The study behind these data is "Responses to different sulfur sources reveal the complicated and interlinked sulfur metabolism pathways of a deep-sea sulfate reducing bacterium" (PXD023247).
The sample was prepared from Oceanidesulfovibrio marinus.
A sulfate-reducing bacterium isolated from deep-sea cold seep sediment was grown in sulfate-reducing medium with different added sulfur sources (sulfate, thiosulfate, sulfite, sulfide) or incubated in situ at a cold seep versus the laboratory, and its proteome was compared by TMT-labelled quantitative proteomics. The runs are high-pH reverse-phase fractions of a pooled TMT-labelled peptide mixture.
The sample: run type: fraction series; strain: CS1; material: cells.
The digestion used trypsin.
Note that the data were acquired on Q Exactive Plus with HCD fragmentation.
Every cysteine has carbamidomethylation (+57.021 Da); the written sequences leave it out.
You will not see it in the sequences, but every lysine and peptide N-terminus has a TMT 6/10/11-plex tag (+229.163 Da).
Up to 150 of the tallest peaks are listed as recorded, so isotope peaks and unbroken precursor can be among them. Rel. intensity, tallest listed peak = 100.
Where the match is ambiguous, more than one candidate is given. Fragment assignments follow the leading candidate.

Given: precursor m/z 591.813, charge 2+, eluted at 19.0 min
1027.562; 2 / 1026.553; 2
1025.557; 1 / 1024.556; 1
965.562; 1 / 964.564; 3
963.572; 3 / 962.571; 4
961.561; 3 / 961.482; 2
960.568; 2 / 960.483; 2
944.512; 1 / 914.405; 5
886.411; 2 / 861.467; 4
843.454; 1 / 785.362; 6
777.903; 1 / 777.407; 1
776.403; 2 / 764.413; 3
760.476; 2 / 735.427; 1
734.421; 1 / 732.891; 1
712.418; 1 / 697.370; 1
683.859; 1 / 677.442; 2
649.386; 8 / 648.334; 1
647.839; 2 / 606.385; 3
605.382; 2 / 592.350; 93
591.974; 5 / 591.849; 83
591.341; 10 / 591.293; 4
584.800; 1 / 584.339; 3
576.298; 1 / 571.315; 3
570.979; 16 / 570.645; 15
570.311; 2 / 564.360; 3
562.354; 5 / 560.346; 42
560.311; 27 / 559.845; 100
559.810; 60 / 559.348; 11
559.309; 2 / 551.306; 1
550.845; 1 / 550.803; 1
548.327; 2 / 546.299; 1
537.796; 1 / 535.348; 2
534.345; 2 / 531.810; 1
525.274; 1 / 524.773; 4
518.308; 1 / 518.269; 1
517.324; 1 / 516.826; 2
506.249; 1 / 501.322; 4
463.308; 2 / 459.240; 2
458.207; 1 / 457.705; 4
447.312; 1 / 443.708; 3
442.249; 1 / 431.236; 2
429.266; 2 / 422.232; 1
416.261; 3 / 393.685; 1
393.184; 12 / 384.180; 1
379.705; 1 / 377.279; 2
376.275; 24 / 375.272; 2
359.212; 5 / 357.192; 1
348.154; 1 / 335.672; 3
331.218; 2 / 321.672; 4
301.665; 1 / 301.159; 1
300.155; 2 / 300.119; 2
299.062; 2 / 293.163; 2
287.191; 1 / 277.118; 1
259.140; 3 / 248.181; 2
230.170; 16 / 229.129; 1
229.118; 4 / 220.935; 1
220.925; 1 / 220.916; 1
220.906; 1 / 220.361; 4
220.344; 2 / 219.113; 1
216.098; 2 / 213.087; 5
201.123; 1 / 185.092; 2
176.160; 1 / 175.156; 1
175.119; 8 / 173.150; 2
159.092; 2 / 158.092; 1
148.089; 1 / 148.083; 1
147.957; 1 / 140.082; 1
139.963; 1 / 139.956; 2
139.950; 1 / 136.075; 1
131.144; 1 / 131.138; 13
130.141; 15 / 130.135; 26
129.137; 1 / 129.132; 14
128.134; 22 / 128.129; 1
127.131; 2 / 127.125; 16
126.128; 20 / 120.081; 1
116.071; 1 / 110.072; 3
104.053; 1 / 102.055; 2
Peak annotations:
104.053	immonium M
126.128	reporter
127.125	reporter
127.131	reporter
128.129	reporter
128.134	reporter
129.132	reporter
129.137	reporter
130.135	reporter
130.141	reporter
131.138	reporter
131.144	reporter
158.092	y1-NH3
175.119	y1
230.170	cleaved tag
259.140	y2-NH3
287.191	b1
429.266	b3
559.810	p-CH4SO^2
560.311	p-CH4SO^2 isotope
576.298	b4
712.418	b6-CH4SO
843.454	b7-CH4SO
944.512	b8-CH4SO
Best candidate: GAAM(+15.99)LSMTR
P(correct): 90%
Monoisotopic mass: 1181.6100 Da
Backbone bonds with an ion: 4 of 8